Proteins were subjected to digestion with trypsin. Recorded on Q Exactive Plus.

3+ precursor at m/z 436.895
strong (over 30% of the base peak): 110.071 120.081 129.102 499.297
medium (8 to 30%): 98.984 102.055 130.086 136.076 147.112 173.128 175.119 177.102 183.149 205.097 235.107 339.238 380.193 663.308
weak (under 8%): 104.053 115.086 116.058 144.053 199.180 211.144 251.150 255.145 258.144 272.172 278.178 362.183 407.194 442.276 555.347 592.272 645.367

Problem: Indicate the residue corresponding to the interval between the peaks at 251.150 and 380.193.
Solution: Delta = 129.043; match: glutamate (E) (residue mass 129.043).

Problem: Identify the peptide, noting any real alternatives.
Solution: HLEPDAFGGLPR
Estimated confidence: near certain
Other candidates: none

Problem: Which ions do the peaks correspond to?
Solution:
102.055 → immonium E
110.071 → immonium H
120.081 → immonium F
175.119 → y1
177.102 → int. FG-CO
183.149 → int. LP-CO
205.097 → int. FG
211.144 → int. LP
251.150 → b2
255.145 → y2-NH3
272.172 → y2
362.183 → b3-H2O
380.193 → b3
442.276 → y4
499.297 → y5
592.272 → b5
663.308 → b6

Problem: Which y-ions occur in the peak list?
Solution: y1, y2, y4 and y5.

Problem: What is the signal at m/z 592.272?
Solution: Identity of m/z 592.272: b5 - the first 5 residues (HLEPD), charge 1+.